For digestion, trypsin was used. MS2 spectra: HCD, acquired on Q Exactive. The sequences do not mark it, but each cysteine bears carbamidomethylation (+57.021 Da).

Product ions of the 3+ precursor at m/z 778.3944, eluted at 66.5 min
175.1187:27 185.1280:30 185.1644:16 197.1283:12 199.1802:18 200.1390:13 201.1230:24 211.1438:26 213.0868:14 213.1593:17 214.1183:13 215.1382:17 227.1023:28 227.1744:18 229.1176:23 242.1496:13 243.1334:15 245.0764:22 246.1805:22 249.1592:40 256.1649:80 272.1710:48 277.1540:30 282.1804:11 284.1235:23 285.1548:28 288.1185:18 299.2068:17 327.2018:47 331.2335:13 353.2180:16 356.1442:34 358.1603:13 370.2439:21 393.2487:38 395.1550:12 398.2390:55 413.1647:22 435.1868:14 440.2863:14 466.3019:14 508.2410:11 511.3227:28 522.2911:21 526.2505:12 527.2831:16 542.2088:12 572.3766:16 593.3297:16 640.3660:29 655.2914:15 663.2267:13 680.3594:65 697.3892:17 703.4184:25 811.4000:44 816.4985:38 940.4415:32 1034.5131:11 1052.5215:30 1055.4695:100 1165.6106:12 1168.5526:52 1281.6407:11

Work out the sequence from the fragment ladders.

Taking the precursor at m/z 778.3944 with its charge of 3+, we get a neutral mass of 2332.161 Da.

y series, read from the C-terminus, beginning at water plus a proton (19.018):
y2 246.1805: +227.1627 = a gap (could be K + V, in either order)
y3 393.2487: +147.0682 = F
y4 522.2911: +129.0424 = E
y5 593.3297: +71.0386 = A
y6 680.3594: +87.0297 = S
y7 811.4000: +131.0406 = M
y8 940.4415: +129.0415 = E
y9 1055.4695: +115.0280 = D
y10 1168.5526: +113.0831 = L/I
y11 1281.6407: +113.0881 = L/I
Final y -> MH+: 1051.53 = an unassigned stretch

The b ladder begins at 1.007 (a proton) and is read from the N-terminus:
b? 256.1649: +255.1576 = a gap (could be R + V, in either order)
b? 327.2018: +71.0369 = A
b? 398.2390: +71.0372 = A
b? 511.3227: +113.0837 = L/I
b? 640.3660: +129.0433 = E
b? 697.3892: +57.0232 = G
b? 1052.5215: +355.1323 = an unassigned stretch
b? 1165.6106: +113.0891 = L/I

These singly charged ions give only part of the sequence: <gap 255.1576>AALEG<gap 355.1323>LLDEMSAEF<gap 227.1627>. Each L may be isoleucine.

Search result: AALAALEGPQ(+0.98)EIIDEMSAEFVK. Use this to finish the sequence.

255.1576 Da is AAL, whose residues add up to 255.158.
355.1323 Da is PQ(+0.98)E, whose residues add up to 355.138.
227.1627 Da is VK, whose residues add up to 227.163.
Calculated mass 2332.151 Da; observed 2332.161 Da.

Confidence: 85%
Competing matches: AALAALEGPQEIIDEMSAEFVK as its M+1 isotope: 10%
Ion assignments, assuming the first: internal-AL = 185.1280 | y3++ = 197.1283 | internal-II-CO = 199.1802 | internal-ID-CO = 201.1230 | internal-LE-CO = 215.1382 | internal-PQ(+0.98) = 227.1023 | internal-II = 227.1744 | internal-ID = 229.1176 | internal-LE = 243.1334 | internal-DE = 245.0764 | y2+ = 246.1805 | b3+ = 256.1649 | internal-EGP = 284.1235 | internal-SAE = 288.1185 | a4+ = 299.2068 | b4+ = 327.2018 | internal-PQ(+0.98)E = 356.1442 | internal-IDE = 358.1603 | a5+ = 370.2439 | y3+ = 393.2487 | b5+ = 398.2390 | internal-EGPQ(+0.98) = 413.1647 | internal-SAEF = 435.1868 | b6+ = 511.3227 | y4+ = 522.2911 | y5+ = 593.3297 | b7+ = 640.3660 | y6+ = 680.3594 | b8+ = 697.3892 | y7+ = 811.4000 | y8+ = 940.4415 | b11-H2O+ = 1034.5131 | b11+ = 1052.5215 | y9+ = 1055.4695 | b12+ = 1165.6106 | y10+ = 1168.5526 | y11+ = 1281.6407